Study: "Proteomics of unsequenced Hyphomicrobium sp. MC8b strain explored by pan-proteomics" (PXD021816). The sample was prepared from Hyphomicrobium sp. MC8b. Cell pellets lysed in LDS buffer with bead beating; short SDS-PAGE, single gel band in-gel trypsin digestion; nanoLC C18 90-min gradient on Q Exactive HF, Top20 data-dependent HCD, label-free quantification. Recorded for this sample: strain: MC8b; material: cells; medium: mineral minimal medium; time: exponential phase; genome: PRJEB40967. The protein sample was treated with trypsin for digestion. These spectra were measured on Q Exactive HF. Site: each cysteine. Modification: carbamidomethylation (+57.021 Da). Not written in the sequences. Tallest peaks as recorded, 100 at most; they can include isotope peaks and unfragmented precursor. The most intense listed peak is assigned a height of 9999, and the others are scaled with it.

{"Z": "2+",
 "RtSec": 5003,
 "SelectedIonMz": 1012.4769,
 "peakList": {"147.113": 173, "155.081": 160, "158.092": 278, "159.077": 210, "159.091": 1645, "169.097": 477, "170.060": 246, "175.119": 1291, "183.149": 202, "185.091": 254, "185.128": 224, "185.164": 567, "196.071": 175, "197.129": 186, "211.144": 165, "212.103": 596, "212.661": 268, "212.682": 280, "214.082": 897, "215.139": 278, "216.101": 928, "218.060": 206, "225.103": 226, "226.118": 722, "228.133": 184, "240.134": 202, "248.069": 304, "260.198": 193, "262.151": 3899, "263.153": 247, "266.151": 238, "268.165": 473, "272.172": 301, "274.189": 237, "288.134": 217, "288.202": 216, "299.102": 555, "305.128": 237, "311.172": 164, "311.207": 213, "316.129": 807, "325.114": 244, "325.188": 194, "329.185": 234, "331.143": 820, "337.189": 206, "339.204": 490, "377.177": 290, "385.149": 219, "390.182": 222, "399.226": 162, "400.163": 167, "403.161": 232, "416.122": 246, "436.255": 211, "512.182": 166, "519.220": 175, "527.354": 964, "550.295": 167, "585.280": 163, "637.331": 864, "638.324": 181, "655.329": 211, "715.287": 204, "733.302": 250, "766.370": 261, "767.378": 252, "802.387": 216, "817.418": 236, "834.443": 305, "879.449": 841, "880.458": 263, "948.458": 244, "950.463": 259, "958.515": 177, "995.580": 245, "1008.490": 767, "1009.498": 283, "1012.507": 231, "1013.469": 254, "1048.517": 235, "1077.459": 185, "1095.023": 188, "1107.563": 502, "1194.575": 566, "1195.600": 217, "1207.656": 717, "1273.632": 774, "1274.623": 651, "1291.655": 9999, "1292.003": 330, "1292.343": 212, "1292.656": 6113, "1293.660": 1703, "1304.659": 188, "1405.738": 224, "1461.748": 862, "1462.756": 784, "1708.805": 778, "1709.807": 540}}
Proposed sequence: WESCGLPSVELEFLDSR [confident]
PTMs: only the fixed ones
Share of listed intensity explained: 66%
Protein match: Rieske 2Fe-2S family protein (SAMN04488557_1479, A0A1I7NBQ6)
Protein positions: 247-263
Precursor neutral mass: 2022.939 Da
Ion assignments: y11 1291.66; y11 isotope 1292.66; y2 262.15; y11 2nd isotope 1293.66; imm W 159.09; y1 175.12; y5 637.33; y13 1461.75; y7 879.45; int(CGL) 331.14; b2 316.13; y13 isotope 1462.76; y15 1708.81; y11-H2O 1273.63; y8 1008.49; y15 isotope 1709.81; y9 1107.56; int(GLP) 268.17; int(SC) 248.07; y3 377.18; y8 isotope 1009.50; y1-NH3 158.09; y7 isotope 880.46; y6 766.37; int(PS) 185.09; y6 isotope 767.38; b6 733.30; y2 isotope 263.15; b3 403.16; b3-H2O 385.15; a2 288.13; y14-H2O++ 802.39; int(PSVELE) 655.33; int(CG) 218.06; b6-H2O 715.29; int(LP-CO) 183.15; int(LP) 211.14